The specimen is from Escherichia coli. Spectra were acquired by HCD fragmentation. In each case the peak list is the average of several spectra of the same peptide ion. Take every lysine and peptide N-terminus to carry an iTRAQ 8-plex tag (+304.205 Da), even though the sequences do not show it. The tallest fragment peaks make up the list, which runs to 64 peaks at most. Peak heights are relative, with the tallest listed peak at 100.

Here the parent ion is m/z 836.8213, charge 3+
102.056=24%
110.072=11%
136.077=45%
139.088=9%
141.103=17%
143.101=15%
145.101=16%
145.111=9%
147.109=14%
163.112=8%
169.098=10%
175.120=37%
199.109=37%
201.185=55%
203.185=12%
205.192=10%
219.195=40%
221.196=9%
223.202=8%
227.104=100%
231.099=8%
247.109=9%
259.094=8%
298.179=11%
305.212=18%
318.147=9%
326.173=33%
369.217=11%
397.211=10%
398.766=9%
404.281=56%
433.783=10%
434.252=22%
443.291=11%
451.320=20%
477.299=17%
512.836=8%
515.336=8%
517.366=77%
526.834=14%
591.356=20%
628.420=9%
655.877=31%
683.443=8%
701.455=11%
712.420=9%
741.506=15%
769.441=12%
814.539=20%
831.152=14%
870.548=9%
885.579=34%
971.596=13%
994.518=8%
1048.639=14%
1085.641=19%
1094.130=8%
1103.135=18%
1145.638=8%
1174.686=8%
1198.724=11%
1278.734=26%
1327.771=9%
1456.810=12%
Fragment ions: y1 +R (175.120), y4 +NLL (515.336), y5 +L (628.420), y6 +L (741.506), y7 +E (870.548), y8 +T (971.596), y9 +N (1085.641), y10 +L (1198.724), y11 +E (1327.771), y12 +E (1456.810), b1 +E (434.252), b2²⁺ +K (433.783), b3²⁺ +S (477.299), b4²⁺ +V (526.834), b5²⁺ +E (591.356), b6²⁺ +E (655.877), b7²⁺ +L (712.420), b8²⁺ +N (769.441), p-NH3³⁺ (831.152), E immonium (102.056), whole tag (305.212)
Interpretation: EKSVEELNTELLNLLR (99%)
PTMs: only the fixed ones | Formula: C96[13C]14H190N28[15N]2O35 | Monoisotopic mass: 2507.4420 Da | Intensity explained: 28% | Organism: Escherichia coli | Order not shown by the fragments: N13-L15